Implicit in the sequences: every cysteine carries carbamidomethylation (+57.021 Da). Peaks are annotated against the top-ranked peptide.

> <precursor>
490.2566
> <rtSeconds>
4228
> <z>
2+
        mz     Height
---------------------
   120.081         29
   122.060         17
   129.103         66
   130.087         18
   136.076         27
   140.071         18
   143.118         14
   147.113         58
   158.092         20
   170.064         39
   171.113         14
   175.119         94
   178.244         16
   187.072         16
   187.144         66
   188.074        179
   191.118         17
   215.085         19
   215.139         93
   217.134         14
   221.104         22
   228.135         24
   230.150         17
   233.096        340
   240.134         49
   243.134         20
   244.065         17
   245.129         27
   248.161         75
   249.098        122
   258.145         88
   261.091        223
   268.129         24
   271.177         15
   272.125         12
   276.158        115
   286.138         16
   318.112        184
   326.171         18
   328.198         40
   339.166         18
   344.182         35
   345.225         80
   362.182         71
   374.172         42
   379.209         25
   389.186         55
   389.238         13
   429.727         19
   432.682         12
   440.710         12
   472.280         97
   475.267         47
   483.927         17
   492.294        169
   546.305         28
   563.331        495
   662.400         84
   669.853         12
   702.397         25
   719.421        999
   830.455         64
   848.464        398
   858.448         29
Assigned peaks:
  175.119 y1 +R
  345.225 y3 +GL
  492.294 y4 +F
  563.331 y5 +A
  662.400 y6 +V
  719.421 y7 +G
  848.464 y8 +E
  261.091 b2 +ME
  318.112 b3 +G
  158.092 y1-17
  271.177 y2-17
  328.198 y3-17
  475.267 y4-17
  546.305 y5-17
  702.397 y7-17
  830.455 y8-18
  233.096 a2
  143.118 int(VA-28)
  171.113 int(VA)
  187.072 int(EG)
  228.135 int(GVA)
  268.129 int(EGV-18)
  286.138 int(EGV)
  120.081 imm. F
Best match: MEGVAFGLR
Estimated probability: 99%
Calculated monoisotopic mass: 978.4957 Da
Error: +3.0 ppm
Bond coverage: 7 of 8
Protein match: Xylulose kinase (xylB, Q2RGW8)
Residues: 384-392
Precursor neutral mass: 978.499 Da
Termini: one end was not made by the enzyme
Order not fixed by the main ion series: G7-L8

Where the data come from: The biological source of the sample is Moorella thermoacetica ATCC 39073. Sample conditions: strain: ATCC 39073. Proteins were proteolysed with trypsin. Instrument: Orbitrap Fusion Lumos; fragmentation: HCD.